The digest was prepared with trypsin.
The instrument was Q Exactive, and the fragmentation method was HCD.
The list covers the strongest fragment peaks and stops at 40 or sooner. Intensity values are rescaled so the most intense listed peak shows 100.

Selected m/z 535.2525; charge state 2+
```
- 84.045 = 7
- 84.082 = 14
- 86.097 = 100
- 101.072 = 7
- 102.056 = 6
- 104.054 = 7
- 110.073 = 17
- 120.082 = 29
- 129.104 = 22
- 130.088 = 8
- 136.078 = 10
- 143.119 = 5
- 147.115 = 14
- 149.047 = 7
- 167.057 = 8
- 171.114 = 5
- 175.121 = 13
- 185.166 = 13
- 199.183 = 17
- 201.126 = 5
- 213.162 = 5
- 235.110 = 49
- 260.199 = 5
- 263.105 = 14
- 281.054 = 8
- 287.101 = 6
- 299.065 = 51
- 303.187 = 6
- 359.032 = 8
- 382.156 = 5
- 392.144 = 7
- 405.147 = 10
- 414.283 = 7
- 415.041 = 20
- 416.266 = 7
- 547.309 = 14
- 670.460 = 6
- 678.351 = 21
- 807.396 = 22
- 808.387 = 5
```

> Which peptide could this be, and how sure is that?
DFEMMLQR (99%)

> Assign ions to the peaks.
imm L/I: 86.097
a2: 235.110
imm F: 120.082
y6: 807.396
y5: 678.351
b2: 263.105
y4: 547.309
y1: 175.121
imm M: 104.054
y3: 416.266
imm Q: 101.072
imm E-18: 84.045
imm E: 102.056

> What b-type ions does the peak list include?
b2.

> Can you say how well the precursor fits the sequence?
Taking 535.2439 as the calculated m/z, the error equals +16.1 ppm.

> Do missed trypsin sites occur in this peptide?
Count: 0.

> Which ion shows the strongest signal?
The identity of the m/z 86.097 peak is imm L/I: the immonium ion of leucine or isoleucine.